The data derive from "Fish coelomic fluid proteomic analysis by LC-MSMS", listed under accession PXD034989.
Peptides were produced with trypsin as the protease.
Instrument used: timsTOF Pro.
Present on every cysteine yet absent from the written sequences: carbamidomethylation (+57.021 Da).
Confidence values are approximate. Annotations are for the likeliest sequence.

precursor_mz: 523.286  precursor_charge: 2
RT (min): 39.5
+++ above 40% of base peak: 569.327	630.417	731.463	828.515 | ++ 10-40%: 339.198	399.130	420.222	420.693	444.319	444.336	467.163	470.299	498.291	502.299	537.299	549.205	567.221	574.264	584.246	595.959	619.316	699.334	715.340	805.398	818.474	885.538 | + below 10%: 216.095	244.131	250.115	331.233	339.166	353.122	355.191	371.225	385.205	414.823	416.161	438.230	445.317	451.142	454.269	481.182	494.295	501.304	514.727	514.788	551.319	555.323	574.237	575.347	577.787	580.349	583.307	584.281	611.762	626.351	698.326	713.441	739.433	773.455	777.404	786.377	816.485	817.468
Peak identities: 331.233 [y3], 371.225 [SVIA internal], 385.205 [PTSV internal], 416.161 [b4], 444.319 [y4], 498.291 [PTSVI internal], 569.327 [PTSVIA internal], 584.246 [b6-H2O], 630.417 [y6], 715.340 [b7], 731.463 [y7], 786.377 [b8], 828.515 [y8], 885.538 [y9]
Best hit: CGPTSVIAIK
ID confidence: very strong
Other candidates: none
Modified residues: only the fixed ones | Monoisotopic mass: 1044.5638 Da | Share of listed intensity explained: 50% | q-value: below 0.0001 | Neutral mass: 1044.557 Da